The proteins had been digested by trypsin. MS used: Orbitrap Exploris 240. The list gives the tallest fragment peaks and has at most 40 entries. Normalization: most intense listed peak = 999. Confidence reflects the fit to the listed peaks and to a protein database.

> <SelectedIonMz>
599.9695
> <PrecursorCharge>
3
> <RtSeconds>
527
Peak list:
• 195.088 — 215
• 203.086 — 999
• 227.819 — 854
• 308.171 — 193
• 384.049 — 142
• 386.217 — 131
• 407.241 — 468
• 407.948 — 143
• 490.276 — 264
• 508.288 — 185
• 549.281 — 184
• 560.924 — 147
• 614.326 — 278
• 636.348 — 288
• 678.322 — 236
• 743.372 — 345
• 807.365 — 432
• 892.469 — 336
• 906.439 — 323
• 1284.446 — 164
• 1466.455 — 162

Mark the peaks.
  549.281 y4
  678.322 y5 +E
  807.365 y6 +E
  906.439 y7 +V
  195.088 b2 +HG
  308.171 b3 +I
  407.241 b4 +V
  508.288 b5 +T
  636.348 b6 +Q
  892.469 b8 +QQ
  386.217 y3-CH4SO
  614.326 y5-CH4SO
  743.372 y6-CH4SO
  490.276 b5-H2O

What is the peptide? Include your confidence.
HGIVTQQQVEEVM[Oxidation]QR (confidence 99%)

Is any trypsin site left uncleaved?
Missed sites: 0.